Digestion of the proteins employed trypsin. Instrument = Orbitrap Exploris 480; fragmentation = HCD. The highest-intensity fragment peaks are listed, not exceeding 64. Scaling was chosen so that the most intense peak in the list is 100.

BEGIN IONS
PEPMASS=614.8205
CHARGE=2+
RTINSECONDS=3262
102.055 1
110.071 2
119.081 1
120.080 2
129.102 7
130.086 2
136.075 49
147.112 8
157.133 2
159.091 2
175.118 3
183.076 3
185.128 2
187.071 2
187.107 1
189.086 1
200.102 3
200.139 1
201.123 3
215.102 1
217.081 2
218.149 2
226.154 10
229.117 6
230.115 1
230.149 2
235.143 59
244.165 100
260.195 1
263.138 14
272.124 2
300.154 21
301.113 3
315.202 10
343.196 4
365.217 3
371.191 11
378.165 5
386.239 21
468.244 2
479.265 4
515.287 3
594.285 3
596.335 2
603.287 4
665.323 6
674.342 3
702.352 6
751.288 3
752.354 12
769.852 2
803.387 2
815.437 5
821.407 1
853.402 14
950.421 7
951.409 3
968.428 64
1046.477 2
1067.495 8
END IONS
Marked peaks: 102.055 imm E, 175.118 y1, 187.071 b2, 301.113 b3, 603.287 y5, 702.352 y6, 815.437 y7
Call: GENLLVNGEQR
Posterior probability: 0.75
Close rivals: something else (prob. 0.25)
Observed mass: 1227.626 Da
Probably mixed in: YVDTSADNFAK, 2+, precursor 615.78. Ions: 147.112 y1, 218.149 y2, 263.138 b2, 365.217 y3, 378.165 b3, 594.285 y5, 665.323 y6, 752.354 y7, 853.402 y8, 968.428 y9, 1067.495 y10